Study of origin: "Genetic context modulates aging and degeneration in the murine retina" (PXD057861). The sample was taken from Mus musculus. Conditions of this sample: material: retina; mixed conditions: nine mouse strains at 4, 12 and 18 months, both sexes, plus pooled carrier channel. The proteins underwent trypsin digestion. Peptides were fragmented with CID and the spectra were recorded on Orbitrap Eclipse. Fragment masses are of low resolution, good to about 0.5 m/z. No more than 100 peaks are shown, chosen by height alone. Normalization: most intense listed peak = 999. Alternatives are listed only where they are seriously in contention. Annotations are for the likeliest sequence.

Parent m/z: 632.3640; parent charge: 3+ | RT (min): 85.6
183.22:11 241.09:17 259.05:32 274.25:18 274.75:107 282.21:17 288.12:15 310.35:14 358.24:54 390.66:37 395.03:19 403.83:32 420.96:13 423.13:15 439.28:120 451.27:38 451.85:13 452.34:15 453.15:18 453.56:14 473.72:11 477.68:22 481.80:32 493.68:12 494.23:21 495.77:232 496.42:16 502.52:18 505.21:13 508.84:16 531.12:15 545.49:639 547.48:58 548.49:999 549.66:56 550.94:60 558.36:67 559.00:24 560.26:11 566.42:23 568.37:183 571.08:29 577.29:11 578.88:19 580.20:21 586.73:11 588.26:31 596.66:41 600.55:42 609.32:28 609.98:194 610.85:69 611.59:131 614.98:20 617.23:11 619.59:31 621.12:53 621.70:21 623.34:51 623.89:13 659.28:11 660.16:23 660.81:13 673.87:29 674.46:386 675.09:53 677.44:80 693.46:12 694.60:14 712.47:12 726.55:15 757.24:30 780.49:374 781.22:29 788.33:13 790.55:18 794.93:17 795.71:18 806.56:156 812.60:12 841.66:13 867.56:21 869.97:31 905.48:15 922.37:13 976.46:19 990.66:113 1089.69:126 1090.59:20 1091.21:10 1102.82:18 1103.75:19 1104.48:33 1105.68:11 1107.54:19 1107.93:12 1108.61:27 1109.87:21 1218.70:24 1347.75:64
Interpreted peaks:
274.75  y2^2
403.83  y4^2
439.28  b5^2
451.27  y1
495.77  b6^2
545.49  b7^2
548.49  y2
549.66  y2+i
558.36  y7^2
609.98  b8^2
674.46  b9^2
677.44  y3
780.49  b4
806.56  y4
990.66  b6
1089.69  b7
1090.59  b7+i
1218.70  b8
1347.75  b9
Potential peptides:
  [TMTpro]-AEFQPLVEEPK[TMTpro] | very strong
PTMs: a TMTpro tag on the N-terminus and a TMTpro tag on K11 | Molecular formula: C75[13C]14H141N15[15N]4O25 | Calculated mass: 1894.0697 Da | Error: +0.2 ppm | Intensity explained: 65% | Cleavages seen: 7 of 10 | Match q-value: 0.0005 | From protein: Albumin (Alb, P07724) | Position in protein: 399-409 | Organism: Mus musculus | Measured neutral mass: 1894.070 Da | Cleavage: one end was not made by the enzyme